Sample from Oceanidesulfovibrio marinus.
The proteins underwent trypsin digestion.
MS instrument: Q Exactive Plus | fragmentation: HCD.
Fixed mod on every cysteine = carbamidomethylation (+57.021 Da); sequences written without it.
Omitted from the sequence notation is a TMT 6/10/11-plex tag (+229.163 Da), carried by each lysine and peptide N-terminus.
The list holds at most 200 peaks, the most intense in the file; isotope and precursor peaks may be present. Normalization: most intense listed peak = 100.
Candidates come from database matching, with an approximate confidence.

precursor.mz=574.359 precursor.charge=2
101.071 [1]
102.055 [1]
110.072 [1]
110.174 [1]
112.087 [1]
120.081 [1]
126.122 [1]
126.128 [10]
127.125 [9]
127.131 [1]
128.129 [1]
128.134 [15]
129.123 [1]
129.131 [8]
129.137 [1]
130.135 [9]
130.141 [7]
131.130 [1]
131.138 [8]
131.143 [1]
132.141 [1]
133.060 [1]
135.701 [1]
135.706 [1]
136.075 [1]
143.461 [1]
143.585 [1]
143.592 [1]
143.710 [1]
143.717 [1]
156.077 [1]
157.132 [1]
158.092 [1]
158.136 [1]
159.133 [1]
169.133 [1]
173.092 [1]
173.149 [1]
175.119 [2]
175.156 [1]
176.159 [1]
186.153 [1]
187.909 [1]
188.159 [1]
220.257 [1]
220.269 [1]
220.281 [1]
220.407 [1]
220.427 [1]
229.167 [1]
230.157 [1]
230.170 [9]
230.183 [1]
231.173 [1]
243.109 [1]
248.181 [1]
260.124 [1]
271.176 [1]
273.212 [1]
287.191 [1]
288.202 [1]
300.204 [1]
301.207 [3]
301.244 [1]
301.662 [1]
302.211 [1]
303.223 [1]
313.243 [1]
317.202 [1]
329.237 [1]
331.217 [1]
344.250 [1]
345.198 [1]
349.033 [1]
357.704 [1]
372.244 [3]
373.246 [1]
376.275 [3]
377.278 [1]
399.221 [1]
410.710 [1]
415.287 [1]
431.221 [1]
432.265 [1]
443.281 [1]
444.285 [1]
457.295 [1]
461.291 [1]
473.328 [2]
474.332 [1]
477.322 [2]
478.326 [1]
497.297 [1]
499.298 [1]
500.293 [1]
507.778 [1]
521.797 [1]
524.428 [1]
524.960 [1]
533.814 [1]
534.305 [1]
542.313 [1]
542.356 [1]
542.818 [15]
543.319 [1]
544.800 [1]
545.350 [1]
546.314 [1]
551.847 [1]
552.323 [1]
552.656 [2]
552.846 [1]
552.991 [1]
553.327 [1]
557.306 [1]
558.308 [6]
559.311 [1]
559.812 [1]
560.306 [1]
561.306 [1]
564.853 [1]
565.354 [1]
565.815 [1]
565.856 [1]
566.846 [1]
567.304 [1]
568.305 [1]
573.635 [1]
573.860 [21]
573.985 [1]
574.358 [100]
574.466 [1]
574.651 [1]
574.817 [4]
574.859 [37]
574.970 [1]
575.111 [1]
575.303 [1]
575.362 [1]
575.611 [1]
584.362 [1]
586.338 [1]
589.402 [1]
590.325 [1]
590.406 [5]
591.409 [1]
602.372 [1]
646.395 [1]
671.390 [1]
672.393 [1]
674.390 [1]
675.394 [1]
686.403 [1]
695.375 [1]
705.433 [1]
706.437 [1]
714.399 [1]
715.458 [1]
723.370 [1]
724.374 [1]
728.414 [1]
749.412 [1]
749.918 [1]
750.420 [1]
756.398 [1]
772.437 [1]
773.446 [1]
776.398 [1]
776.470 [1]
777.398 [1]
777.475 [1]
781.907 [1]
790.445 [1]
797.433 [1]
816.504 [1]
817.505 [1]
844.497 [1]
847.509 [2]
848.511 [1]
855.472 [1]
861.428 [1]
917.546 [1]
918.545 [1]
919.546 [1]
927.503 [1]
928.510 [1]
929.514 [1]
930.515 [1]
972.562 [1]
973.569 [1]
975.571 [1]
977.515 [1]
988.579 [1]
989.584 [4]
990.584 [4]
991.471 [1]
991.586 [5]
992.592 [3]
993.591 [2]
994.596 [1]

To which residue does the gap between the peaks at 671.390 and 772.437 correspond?
The difference is 101.047, which corresponds to threonine (T), residue mass 101.048.

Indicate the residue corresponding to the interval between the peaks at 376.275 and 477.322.
Spacing 101.047 -> threonine (T), residue mass 101.048.

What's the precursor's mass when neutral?
By the relation M = (m/z − 1.00728) × 2, M is 1146.703 Da.

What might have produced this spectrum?
AAADLTK (near certain, 99%)

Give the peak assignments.
376.275 = y1, 477.322 = y2, 590.406 = y3, 705.433 = y4, 776.470 = y5, 847.509 = y6, 301.207 = b1, 372.244 = b2, 443.281 = b3, 558.308 = b4, 671.390 = b5, 772.437 = b6, 273.212 = a1, 344.250 = a2, 415.287 = a3, 565.354 = p-H2O(2+), 574.358 = p(2+), 230.170 = cleaved tag, 126.122 = reporter, 126.128 = reporter, 127.125 = reporter, 127.131 = reporter, 128.129 = reporter, 128.134 = reporter, 129.131 = reporter, 129.137 = reporter, 130.135 = reporter, 130.141 = reporter, 131.138 = reporter, 131.143 = reporter, 132.141 = reporter M+1, 231.173 = cleaved tag M+1, 302.211 = b1 M+1, 373.246 = b2 M+1, 377.278 = y1 M+1, 444.285 = b3 M+1, 478.326 = y2 M+1, 559.311 = b4 M+1, 565.856 = p-H2O(2+) M+1, 591.409 = y3 M+1, 672.393 = b5 M+1, 706.437 = y4 M+1, 773.446 = b6 M+1, 777.475 = y5 M+1, 848.511 = y6 M+1